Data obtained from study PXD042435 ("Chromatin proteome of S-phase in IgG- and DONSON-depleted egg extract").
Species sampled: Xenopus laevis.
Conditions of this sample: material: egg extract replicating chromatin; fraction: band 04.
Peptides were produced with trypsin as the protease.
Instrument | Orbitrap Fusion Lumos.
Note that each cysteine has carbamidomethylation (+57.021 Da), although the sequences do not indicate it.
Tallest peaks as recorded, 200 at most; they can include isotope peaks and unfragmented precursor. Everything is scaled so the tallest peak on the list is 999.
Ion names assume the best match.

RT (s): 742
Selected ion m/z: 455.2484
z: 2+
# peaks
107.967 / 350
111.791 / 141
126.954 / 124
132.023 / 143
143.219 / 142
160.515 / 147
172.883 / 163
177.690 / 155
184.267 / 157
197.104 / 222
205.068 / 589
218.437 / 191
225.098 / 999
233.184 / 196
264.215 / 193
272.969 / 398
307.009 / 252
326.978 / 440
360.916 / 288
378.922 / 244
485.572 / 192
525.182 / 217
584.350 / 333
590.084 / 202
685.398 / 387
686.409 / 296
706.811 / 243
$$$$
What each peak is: 584.350: y5, 685.398: y6 +T, 225.098: b2 +SH, 197.104: a2
Hits:
1) SHTNPVVR, probability 50%
Neutral mass: 908.482 Da